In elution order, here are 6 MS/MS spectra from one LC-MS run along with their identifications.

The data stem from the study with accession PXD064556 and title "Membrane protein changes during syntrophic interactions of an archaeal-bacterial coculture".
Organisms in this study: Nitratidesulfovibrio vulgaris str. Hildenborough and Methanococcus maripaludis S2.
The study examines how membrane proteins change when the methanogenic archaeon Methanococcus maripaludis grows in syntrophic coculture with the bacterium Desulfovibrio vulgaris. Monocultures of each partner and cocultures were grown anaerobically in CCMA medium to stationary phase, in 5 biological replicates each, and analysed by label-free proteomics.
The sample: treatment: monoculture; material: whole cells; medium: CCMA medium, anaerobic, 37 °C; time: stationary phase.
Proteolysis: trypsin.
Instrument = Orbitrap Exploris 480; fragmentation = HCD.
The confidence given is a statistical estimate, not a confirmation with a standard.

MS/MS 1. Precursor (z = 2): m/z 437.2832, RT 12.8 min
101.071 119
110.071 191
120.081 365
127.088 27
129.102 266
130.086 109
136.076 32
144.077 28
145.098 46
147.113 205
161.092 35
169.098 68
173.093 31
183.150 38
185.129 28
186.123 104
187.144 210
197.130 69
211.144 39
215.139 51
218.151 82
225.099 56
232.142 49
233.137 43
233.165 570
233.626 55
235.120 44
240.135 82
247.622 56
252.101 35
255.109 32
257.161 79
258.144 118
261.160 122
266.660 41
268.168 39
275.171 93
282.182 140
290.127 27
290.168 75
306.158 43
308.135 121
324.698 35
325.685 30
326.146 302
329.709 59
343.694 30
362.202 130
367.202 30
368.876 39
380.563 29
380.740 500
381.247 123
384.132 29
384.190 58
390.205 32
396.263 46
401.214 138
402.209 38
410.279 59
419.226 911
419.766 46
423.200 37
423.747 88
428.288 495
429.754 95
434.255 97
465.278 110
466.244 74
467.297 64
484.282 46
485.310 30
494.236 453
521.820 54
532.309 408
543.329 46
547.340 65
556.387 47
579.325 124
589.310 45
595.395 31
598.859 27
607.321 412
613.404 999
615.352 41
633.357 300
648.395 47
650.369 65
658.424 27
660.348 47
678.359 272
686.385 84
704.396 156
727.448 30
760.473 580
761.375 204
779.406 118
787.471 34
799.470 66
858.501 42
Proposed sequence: LFGKPIAK
Certainty: 99%
Alternative assignments: none found
Ions assigned: {"120.081": "immonium F", "129.102": "y1-18", "130.086": "y1-17", "147.113": "y1", "218.151": "y2", "233.165": "a2", "261.160": "b2", "282.182": "int PIA", "380.740": "y7(2+)", "396.263": "int GKPI", "410.279": "y4-18", "428.288": "y4", "543.329": "b5", "556.387": "y5", "613.404": "y6", "727.448": "b7", "760.473": "y7"}
Probably co-isolated: TSHPAIATLGSQK, charge 3, m/z 437.58; its peaks: y2 275.171, b3 326.146, y3 362.202, y4 419.226, b4 423.200, b5 494.236, y5 532.309, b6 607.321, y6 633.357, b7 678.359, y7 704.396, b8 779.406

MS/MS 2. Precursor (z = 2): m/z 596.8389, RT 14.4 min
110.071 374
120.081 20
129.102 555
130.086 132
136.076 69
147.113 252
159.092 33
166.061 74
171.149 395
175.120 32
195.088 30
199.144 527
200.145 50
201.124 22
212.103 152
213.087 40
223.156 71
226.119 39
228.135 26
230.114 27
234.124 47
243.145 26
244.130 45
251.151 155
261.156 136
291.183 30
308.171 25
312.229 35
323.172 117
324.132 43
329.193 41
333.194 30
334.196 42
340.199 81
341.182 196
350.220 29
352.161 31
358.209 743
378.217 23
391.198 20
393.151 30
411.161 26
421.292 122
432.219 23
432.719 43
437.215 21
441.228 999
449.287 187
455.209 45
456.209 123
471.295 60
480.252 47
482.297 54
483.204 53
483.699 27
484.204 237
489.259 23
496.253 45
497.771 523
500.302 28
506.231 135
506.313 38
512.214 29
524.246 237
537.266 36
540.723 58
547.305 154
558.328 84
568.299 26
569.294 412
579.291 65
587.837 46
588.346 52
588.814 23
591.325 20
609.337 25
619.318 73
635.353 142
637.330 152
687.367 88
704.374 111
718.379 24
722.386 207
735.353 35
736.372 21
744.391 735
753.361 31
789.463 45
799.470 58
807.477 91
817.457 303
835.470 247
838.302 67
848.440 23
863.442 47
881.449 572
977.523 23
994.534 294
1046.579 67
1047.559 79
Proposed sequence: VVIHGESLPNK
Certainty: 99%
Alternative assignments: none found
Ions assigned: {"110.071": "immonium H", "129.102": "y1-18", "130.086": "y1-17", "147.113": "y1", "171.149": "a2", "195.088": "int HG", "199.144": "b2", "201.124": "int SL", "212.103": "int PN", "223.156": "int IH-28", "243.145": "y2-18", "244.130": "y2-17", "251.151": "int IH", "261.156": "y2", "308.171": "int IHG", "312.229": "b3", "324.132": "int HGE", "340.199": "y3-18", "341.182": "y3-17", "350.220": "int VIH", "358.209": "y3", "411.161": "int HGES", "421.292": "a4", "432.219": "y8-18(2+)", "432.719": "y8-17(2+)", "437.215": "int IHGE", "441.228": "y8(2+)", "449.287": "b4", "471.295": "y4", "489.259": "y9-17(2+)", "497.771": "y9(2+)", "506.313": "b5", "547.305": "y10(2+)", "558.328": "y5", "587.837": "precursor-18(2+)", "635.353": "b6", "687.367": "y6", "704.374": "b7-18", "722.386": "b7", "744.391": "y7", "807.477": "a8", "817.457": "b8-18", "835.470": "b8", "863.442": "y8-18", "881.449": "y8", "994.534": "y9"}

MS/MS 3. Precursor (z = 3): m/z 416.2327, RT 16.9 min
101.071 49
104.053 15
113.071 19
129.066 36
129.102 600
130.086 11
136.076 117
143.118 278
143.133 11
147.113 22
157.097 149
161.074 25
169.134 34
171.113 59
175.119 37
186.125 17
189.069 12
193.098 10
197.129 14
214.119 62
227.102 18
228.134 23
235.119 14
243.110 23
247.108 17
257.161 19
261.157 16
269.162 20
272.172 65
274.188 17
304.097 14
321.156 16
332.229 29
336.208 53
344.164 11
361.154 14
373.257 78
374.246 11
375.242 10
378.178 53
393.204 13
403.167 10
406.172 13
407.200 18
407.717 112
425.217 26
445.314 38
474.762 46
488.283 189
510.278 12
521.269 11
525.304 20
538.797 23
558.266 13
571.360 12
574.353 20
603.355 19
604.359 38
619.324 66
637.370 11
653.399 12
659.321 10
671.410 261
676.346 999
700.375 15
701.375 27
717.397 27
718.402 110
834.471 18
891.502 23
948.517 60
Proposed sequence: GLGAGGYPEIGKK
Certainty: 99%
Alternative assignments: none found
Ions assigned: {"129.102": "y1-18", "130.086": "y1-17", "136.076": "immonium Y", "143.118": "a2", "147.113": "y1", "171.113": "b2", "228.134": "b3", "243.110": "int GAGG", "332.229": "y3", "336.208": "y6(2+)", "445.314": "y4", "474.762": "y9(2+)", "510.278": "y10(2+)", "525.304": "int PEIGK", "538.797": "y11(2+)", "558.266": "b7-18", "574.353": "y5", "653.399": "y6-18", "671.410": "y6", "834.471": "y7", "891.502": "y8", "948.517": "y9"}

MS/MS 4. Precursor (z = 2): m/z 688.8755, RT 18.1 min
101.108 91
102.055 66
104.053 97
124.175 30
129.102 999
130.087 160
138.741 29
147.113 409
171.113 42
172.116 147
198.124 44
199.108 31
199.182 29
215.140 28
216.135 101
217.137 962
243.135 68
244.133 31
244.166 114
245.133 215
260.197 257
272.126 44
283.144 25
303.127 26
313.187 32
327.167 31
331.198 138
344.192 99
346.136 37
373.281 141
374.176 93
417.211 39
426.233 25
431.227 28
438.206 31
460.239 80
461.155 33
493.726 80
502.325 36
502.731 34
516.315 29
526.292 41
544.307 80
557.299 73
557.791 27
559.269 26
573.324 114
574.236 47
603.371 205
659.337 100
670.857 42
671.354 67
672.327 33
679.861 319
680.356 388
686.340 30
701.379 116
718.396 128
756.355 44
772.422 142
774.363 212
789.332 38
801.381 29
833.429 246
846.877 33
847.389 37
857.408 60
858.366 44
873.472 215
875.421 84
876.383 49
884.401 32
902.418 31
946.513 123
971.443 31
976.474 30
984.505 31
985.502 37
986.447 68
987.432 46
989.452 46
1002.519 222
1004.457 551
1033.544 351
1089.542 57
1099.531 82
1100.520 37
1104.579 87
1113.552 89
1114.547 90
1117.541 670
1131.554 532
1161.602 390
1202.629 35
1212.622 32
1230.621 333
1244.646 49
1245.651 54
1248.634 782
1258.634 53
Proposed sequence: KSGASIDDTELIK
Certainty: 90%
Alternative assignments: none found
Ions assigned: {"101.108": "a1", "102.055": "immonium E", "129.102": "y1-18", "130.087": "y1-17", "147.113": "y1", "198.124": "b2-18", "199.108": "b2-17", "215.140": "int EL-28", "216.135": "b2", "243.135": "int EL", "260.197": "y2", "327.167": "b4-17", "344.192": "b4", "373.281": "y3", "431.227": "b5", "438.206": "b9(2+)", "461.155": "int DDTE", "493.726": "b10-18(2+)", "502.325": "y4", "502.731": "b10(2+)", "516.315": "a6", "544.307": "b6", "559.269": "b11(2+)", "603.371": "y5", "659.337": "b7", "679.861": "precursor-18(2+)", "680.356": "precursor-17(2+)", "701.379": "y6-17", "718.396": "y6", "756.355": "b8-18", "774.363": "b8", "833.429": "y7", "857.408": "b9-18", "875.421": "b9", "946.513": "y8", "986.447": "b10-18", "987.432": "b10-17", "1004.457": "b10", "1033.544": "y9", "1089.542": "a11", "1099.531": "b11-18", "1100.520": "b11-17", "1104.579": "y10", "1117.541": "b11", "1161.602": "y11", "1202.629": "a12", "1212.622": "b12-18", "1230.621": "b12", "1248.634": "y12"}
Probably co-isolated: MIEETAQIESPK, charge 2, m/z 688.34; its peaks: y2 244.166, b2 245.133, y3 331.198, b3 374.176, y4 460.239, y5 573.324, y7 772.422, y8 873.472, y9 1002.519, y10 1131.554, y11 1244.646

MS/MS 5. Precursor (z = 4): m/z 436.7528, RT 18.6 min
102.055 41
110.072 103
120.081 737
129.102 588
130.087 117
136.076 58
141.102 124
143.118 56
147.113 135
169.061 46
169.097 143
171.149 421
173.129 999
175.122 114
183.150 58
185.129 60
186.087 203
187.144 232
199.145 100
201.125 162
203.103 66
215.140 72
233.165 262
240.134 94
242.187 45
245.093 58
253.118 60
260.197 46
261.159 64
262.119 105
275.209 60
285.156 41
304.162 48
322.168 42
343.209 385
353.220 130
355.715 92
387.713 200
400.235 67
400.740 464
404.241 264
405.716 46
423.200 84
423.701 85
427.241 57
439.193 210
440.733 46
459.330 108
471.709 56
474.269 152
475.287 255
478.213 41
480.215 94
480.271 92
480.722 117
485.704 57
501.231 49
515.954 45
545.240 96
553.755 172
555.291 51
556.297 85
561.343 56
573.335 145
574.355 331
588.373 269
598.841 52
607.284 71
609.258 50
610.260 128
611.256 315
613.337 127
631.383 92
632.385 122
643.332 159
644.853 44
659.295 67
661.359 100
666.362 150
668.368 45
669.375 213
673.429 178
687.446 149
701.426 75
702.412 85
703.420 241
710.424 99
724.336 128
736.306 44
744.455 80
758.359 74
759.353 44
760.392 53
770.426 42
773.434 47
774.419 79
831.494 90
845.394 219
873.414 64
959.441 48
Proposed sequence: VVTIKQDESAVDALKK
Certainty: 90%
Alternative assignments: none found
Ions assigned: {"102.055": "immonium E", "129.102": "y1-18", "130.087": "y1-17", "147.113": "y1", "171.149": "a2", "199.145": "b2", "275.209": "y2", "459.330": "y4", "515.954": "y14(3+)", "574.355": "y5", "643.332": "b12(2+)", "666.362": "y12(2+)", "673.429": "y6", "744.455": "y7", "773.434": "y14(2+)", "831.494": "y8"}
Probably co-isolated: SIFNSDYHPAR, charge 3, m/z 436.21; its peaks: b2 201.125, y3 343.209, y4 480.271, y6 758.359, y7 845.394

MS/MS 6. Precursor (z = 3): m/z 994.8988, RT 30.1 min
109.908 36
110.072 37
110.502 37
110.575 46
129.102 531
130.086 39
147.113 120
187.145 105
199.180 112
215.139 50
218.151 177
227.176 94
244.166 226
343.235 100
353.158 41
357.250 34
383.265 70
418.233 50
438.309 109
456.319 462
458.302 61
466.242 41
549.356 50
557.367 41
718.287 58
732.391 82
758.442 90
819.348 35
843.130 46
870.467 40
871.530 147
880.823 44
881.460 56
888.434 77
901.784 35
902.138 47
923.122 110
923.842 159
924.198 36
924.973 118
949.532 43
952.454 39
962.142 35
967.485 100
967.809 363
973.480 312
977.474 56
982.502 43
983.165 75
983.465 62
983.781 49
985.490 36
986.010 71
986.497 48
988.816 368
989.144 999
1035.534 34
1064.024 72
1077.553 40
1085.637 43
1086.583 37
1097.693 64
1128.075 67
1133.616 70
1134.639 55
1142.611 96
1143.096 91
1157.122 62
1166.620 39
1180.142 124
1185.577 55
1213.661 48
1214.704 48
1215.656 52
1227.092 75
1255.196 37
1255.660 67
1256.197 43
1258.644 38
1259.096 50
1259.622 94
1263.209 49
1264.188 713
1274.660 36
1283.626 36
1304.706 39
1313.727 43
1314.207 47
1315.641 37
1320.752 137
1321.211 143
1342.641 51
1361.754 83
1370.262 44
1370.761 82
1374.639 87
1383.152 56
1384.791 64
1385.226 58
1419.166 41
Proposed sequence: TIKLPAPVKEGNSSAKFENGMLIVTLPK
Certainty: 99%
Alternative assignments: none found
Ions assigned: {"129.102": "y1-18", "130.086": "y1-17", "147.113": "y1", "187.145": "a2", "215.139": "b2", "244.166": "y2", "343.235": "b3", "357.250": "y3", "383.265": "y7-18(2+)", "438.309": "b4-18", "456.319": "b4", "458.302": "y4", "557.367": "y5", "880.823": "y25(3+)", "949.532": "b18(2+)", "1085.637": "y10", "1157.122": "b22(2+)", "1180.142": "y22(2+)", "1213.661": "b23(2+)", "1215.656": "y23(2+)", "1255.660": "y24-17(2+)", "1263.209": "b24(2+)", "1264.188": "y24(2+)", "1304.706": "b25-18(2+)", "1313.727": "b25(2+)", "1361.754": "y12", "1370.262": "b26(2+)", "1370.761": "b26(2+) 13C", "1384.791": "y26(2+)"}